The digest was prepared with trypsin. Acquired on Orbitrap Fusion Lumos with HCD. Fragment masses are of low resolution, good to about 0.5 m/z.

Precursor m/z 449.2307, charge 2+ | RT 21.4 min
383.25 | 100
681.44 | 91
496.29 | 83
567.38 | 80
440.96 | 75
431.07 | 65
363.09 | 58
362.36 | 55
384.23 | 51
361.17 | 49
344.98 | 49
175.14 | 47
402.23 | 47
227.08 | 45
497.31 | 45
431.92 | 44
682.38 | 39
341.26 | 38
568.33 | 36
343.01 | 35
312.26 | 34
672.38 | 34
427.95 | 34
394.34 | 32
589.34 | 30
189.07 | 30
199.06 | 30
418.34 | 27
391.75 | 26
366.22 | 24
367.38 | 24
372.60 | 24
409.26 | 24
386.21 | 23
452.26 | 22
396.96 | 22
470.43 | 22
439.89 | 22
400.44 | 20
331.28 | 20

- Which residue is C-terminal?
  R, arginine.

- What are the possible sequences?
  DTNALAHR (prob. 99%)

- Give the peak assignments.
  y3: 383.25
y6: 681.44
y4: 496.29
y5: 567.38
y1: 175.14
b4: 402.23
y6 isotope: 682.38
y6++: 341.26
y5 isotope: 568.33
y2: 312.26
a2: 189.07
b2-H2O: 199.06
y7++: 391.75
y3-NH3: 366.22
b3: 331.28

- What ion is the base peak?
  Peak at m/z 383.25, assigned y3: the last 3 residues (AHR), charge 1+.